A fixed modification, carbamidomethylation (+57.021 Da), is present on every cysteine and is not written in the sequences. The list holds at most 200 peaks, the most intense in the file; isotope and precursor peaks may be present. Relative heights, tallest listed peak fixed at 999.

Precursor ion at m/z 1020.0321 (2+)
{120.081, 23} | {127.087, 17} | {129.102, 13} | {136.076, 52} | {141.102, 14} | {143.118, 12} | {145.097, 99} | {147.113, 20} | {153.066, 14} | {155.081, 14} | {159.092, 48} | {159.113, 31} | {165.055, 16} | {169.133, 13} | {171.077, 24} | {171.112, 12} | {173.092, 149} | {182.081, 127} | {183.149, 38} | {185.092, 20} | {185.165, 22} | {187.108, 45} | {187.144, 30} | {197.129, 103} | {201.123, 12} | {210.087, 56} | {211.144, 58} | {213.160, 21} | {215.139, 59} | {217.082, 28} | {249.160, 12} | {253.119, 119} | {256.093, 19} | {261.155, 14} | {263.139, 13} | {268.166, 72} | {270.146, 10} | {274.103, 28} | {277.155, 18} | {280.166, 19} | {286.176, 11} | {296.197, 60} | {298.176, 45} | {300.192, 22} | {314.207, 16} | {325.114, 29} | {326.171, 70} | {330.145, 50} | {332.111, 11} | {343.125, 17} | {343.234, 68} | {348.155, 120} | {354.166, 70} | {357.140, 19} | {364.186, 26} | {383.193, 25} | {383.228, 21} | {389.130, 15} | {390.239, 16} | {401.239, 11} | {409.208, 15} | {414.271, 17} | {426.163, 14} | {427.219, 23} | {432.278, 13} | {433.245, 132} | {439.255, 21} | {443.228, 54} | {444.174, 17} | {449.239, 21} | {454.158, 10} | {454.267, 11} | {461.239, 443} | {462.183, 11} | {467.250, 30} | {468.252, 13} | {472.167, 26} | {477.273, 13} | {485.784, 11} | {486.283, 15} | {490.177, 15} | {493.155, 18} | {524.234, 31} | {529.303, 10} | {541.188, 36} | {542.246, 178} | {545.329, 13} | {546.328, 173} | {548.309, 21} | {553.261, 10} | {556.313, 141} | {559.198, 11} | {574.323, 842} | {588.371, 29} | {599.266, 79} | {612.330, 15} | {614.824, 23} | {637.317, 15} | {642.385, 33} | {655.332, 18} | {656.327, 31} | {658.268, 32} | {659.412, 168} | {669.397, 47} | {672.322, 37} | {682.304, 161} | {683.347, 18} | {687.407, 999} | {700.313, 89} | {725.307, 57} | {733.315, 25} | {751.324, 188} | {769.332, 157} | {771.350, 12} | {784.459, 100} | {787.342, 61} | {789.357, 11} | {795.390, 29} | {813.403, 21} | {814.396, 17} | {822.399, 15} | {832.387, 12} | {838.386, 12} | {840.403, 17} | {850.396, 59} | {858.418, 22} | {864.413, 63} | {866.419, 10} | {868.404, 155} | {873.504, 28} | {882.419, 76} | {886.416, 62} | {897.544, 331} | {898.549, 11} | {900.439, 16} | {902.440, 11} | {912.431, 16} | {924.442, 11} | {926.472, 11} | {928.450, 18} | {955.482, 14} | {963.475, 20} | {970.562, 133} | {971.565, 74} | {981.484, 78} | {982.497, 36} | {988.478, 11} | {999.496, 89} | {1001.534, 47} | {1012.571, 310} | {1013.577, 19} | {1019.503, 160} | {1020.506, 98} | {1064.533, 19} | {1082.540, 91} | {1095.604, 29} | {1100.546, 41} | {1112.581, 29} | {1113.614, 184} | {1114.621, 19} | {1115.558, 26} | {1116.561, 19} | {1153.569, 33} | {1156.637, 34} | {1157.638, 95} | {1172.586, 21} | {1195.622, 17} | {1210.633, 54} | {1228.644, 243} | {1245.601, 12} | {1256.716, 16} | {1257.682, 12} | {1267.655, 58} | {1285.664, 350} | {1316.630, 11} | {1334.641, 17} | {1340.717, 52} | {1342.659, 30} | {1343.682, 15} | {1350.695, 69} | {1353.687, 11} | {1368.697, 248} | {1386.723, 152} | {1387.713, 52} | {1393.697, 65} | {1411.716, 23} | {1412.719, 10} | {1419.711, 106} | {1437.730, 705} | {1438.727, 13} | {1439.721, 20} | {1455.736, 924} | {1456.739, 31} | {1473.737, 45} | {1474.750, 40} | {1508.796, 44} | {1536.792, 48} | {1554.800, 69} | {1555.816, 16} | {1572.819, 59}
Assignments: 182.081 is y1, 253.119 is y2, 354.166 is y3, 467.250 is y4, 211.144 is b2, 298.176 is b3, 461.239 is b4, 574.323 is b5, 687.407 is b6, 784.459 is b7, 897.544 is b8, 1012.571 is b9, 1113.614 is b10, 1228.644 is b11, 1285.664 is b12, 1386.723 is b13, 1473.737 is b14, 1572.819 is b15, 449.239 is y4-H2O, 548.309 is y5-H2O, 1334.641 is y13-H2O, 280.166 is b3-H2O, 443.228 is b4-H2O, 556.313 is b5-H2O, 669.397 is b6-H2O, 1095.604 is b10-H2O, 1210.633 is b11-H2O, 1267.655 is b12-H2O, 1368.697 is b13-H2O, 1455.736 is b14-H2O, 1554.800 is b15-H2O, 183.149 is a2, 433.245 is a4, 546.328 is a5, 659.412 is a6, 145.097 is internal TA-CO, 155.081 is internal TA-H2O, 159.113 is internal SV-CO, 173.092 is internal TA, 185.092 is internal PS, 185.165 is internal VL-CO, 187.108 is internal SV, 187.144 is internal LT-CO, 197.129 is internal LT-H2O, 213.160 is internal VL, 215.139 is internal LT, 217.082 is internal DT, 249.160 is internal YI-CO, 256.093 is internal TDG-H2O, 268.166 is internal LTA-H2O, 274.103 is internal TDG, 277.155 is internal YI, 286.176 is internal LTA, 296.197 is internal VLT-H2O, 300.192 is internal SVL, 314.207 is internal VLT, 326.171 is internal PID, 330.145 is internal PSY-H2O, 332.111 is internal DTD, 348.155 is internal PSY, 364.186 is internal SYI, 389.130 is internal DTDG, 390.239 is internal YIL, 401.239 is internal TSVL, 427.219 is internal PIDT, 439.255 is internal LPID, 477.273 is internal SYIL, 542.246 is internal PIDTD, 599.266 is internal PIDTDG, 136.076 is immonium Y, 468.252 is y4+i, 898.549 is b8+i, 1013.577 is b9+i, 1114.621 is b10+i, 1456.739 is b14-H2O+i, 1474.750 is b14+i, 1555.816 is b15-H2O+i
Suggested sequence: IPSYILPIDTDGTSVLTAY
Probability correct: 98%
Alternatives: none found
Chemical formula: C94H147N19O31; Theoretical neutral mass: 2038.0510 Da; Precursor mass error: -0.7 ppm; Backbone bonds with an ion: 17 of 18; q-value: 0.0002; Termini: one end was not made by the enzyme; Order taken from the database: I1-P2

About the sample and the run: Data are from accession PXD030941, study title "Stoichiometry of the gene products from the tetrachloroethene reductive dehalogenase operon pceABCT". Sonication lysis, ultracentrifugation into soluble and membrane fractions, RapiGest, reduction/alkylation, Trypsin/LysC digestion, C18 stage tip; nanoLC C18 150 min gradient on Orbitrap Exploris 480, DDA top10 HCD. Proteins were cut into peptides with trypsin. The instrument was Orbitrap Exploris 480.